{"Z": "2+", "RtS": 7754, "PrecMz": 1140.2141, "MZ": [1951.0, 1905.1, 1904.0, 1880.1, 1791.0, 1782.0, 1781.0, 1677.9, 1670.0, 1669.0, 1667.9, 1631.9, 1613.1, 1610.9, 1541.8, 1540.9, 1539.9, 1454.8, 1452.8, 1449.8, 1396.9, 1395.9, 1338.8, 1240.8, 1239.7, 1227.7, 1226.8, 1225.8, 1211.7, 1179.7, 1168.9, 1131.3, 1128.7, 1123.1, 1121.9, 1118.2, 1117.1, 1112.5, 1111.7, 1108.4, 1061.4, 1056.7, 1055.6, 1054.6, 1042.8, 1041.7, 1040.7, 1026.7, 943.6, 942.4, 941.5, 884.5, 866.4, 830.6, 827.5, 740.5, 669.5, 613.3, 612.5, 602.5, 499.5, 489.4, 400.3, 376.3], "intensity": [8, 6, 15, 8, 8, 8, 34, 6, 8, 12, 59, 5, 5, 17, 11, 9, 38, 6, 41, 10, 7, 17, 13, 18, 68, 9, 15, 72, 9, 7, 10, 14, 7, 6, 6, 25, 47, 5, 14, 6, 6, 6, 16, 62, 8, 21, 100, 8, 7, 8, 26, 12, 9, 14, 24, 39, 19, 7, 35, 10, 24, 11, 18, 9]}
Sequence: (+229.16)-VAVLGASGGIGQPLS(+27.99)LLLK(+229.16), highly likely
Mods: a TMT 6/10/11-plex tag on the N-terminus, formylation on S15 and a TMT 6/10/11-plex tag on K19
Calculated mass: 2278.4030 Da
Mass error: +4.7 ppm
Explained intensity: 85%
Measured neutral mass: 2278.414 Da
Stretches of unproven order: V1-A2, S15-L16
Annotation:
y7 1040.7
y9 1225.8
b12 1239.7
b10 1054.6
y15 1667.9
y12 1452.8
b6 740.5
y13 1539.9
b4 612.5
y16 1781.0
b9 941.5
b7 827.5
b3 499.5
y7 M+1 1041.7
b5 669.5
b12 M+1 1240.8
b2 400.3
y14 1610.9
y11 1395.9
b10 M+1 1055.6
y9 M+1 1226.8
b18 1904.0
precursor-H2O++ 1131.3
b11 1111.7
y5 830.6
y10 1338.8
y15 M+1 1669.0
b8 884.5
y2 489.4
b14 1449.8
y3 602.5
y8 1168.9
b8-H2O 866.4
a12 1211.7
y13 M+1 1540.9
y1 376.3
b17 1791.0
y17 1880.1
b9 M+1 942.4
y16 M+1 1782.0
a10 1026.7
y6 943.6
y11 M+1 1396.9
b18 M+1 1905.1
b16 1677.9
b11 M+1 1112.5

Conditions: Sample species: Mus musculus. The proteins were cleaved with trypsin. Fragmentation: CID; instrument: LTQ Orbitrap Velos. Fragment masses are of low resolution, good to about 0.5 m/z.